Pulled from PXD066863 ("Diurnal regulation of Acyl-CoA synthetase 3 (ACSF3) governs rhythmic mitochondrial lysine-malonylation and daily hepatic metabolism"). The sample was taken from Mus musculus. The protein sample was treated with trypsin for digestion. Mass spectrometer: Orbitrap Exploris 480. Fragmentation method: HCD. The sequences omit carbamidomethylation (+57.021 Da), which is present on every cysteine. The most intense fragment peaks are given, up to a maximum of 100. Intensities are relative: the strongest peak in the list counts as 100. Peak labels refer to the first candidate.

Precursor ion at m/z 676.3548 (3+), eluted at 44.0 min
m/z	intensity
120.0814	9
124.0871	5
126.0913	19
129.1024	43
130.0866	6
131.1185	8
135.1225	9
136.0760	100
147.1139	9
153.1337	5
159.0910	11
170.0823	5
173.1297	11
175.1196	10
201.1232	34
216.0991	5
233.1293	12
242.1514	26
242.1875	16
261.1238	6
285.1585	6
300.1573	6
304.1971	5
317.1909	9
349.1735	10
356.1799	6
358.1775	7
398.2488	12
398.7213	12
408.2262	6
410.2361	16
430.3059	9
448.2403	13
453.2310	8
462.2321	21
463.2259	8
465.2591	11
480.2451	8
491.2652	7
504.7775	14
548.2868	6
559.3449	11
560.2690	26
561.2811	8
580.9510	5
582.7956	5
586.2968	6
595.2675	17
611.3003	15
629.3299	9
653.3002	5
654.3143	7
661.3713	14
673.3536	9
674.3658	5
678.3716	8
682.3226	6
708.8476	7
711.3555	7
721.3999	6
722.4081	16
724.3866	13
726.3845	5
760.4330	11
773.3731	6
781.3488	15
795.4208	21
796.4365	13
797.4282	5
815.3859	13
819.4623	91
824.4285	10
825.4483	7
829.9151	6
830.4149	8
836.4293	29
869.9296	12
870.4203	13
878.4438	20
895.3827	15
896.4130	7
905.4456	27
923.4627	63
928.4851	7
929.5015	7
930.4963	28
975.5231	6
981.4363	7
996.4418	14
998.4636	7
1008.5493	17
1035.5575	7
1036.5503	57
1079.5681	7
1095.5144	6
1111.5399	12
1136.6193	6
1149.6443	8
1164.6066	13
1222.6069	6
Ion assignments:
136.0760	Y immonium
923.4627	b8
1036.5503	b9
129.1024	y1-H2O
836.4293	b7
905.4456	b8-H2O
242.1514	b2
462.2321	b8(2+)
1008.5493	a9
242.1875	y2-H2O
1164.6066	b10
398.2488	b3
147.1139	y1
453.2310	b8-H2O(2+)
721.3999	b6
130.0866	y1-NH3
582.7956	b10(2+)
ID: IQRPPEDSIQPYEK[+86.0004]IK
Est. probability: 80%